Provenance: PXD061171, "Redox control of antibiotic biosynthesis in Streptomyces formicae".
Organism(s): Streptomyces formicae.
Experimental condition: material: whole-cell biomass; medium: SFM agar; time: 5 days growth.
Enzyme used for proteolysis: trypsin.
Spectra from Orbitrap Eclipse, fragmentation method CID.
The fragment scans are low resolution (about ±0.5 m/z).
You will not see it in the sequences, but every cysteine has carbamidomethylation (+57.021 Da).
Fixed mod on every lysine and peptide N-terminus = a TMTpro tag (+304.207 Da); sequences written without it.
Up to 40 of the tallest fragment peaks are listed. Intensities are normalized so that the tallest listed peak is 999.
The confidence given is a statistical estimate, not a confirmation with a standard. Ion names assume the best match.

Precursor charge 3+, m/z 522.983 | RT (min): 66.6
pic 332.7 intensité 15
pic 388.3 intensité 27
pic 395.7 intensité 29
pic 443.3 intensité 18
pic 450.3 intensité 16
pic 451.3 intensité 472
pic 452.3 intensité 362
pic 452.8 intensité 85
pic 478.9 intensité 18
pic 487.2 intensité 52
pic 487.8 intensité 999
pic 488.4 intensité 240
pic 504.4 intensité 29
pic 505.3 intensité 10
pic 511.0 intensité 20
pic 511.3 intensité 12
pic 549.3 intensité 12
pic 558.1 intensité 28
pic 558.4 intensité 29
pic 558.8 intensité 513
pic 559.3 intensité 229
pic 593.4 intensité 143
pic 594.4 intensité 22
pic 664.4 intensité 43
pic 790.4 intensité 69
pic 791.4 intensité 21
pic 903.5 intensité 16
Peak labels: 451.3 is y1 | 593.4 is y3 | 664.4 is y4 | 790.4 is b5 | 395.7 is b5^2 | 903.5 is b6 | 487.8 is b7^2 | 558.8 is b9^2 | 504.4 is y2-H2O | 505.3 is y2-H2O M+1 | 594.4 is y3 M+1 | 791.4 is b5 M+1
Possible sequences:
1. VDAEAIAAAK [highly likely, 90%]
Modified residues: only the fixed ones
Formula: C57[13C]14H121N13[15N]4O21
Calculated monoisotopic mass: 1565.9274 Da
Backbone bonds with an ion: 4 of 9
Protein's organism: Streptomyces formicae